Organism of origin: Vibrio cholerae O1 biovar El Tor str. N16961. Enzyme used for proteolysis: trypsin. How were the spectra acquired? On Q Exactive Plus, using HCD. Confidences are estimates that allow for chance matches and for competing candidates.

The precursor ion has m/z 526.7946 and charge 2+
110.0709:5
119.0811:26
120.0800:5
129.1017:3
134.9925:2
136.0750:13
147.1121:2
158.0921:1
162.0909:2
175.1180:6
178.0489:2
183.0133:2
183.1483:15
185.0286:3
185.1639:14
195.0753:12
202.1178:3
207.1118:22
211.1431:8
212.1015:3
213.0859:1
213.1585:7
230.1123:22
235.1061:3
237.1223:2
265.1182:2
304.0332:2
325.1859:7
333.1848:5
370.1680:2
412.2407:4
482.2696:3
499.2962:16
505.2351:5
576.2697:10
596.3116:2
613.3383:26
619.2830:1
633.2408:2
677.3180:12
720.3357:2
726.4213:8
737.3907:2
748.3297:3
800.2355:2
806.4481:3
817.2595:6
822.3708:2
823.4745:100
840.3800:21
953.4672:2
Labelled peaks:
- y1-NH3, 158.0921
- y1, 175.1180
- int. PI-CO, 183.1483
- a2, 202.1178
- int. PI, 211.1431
- b2-H2O, 212.1015
- b2-NH3, 213.0859
- b2, 230.1123
- int. PIN, 325.1859
- y7 2+, 412.2407
- y4-NH3, 482.2696
- y4, 499.2962
- y5-NH3, 596.3116
- y5, 613.3383
- y6, 726.4213
- y7-NH3, 806.4481
- y7, 823.4745
Candidates, best first:
1. TQPINPVQR [tentative, 50%]
2. TQPLNPVQR [tentative, 50%]